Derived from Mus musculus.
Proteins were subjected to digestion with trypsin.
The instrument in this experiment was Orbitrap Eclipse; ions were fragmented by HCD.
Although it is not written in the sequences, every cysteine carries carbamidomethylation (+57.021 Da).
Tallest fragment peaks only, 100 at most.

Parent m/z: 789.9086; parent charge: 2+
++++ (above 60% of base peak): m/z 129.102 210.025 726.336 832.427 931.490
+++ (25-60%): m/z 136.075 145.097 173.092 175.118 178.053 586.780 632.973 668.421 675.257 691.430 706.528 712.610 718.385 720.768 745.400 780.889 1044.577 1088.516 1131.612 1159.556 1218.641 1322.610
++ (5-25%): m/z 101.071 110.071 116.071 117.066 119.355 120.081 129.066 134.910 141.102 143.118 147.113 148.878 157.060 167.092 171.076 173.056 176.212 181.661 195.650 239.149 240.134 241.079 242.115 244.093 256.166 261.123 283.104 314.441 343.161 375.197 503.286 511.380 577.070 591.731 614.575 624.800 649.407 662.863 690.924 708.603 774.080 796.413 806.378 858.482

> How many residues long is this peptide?
A total of 15 residues.

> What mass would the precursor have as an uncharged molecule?
With 1.00728 as the proton mass, (m/z − 1.00728) × 2 = 1577.803 Da.

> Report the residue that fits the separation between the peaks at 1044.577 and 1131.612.
Here the gap is 87.035, a match for serine (S) with its residue mass of 87.032.

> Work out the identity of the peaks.
175.118	y1
503.286	y4
718.385	y6
832.427	y7
931.490	y8
1044.577	y9
1131.612	y10
1218.641	y11
173.092	b2
242.115	b3-H2O
343.161	b4-H2O
1159.556	b12-H2O
145.097	a2
101.071	immonium Q

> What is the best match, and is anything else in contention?
TASTSSLVNSQTLNR
Confidence in the match: 0.99

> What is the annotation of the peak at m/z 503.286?
m/z 503.286 is y4: the last 4 residues (TLNR), charge 1+.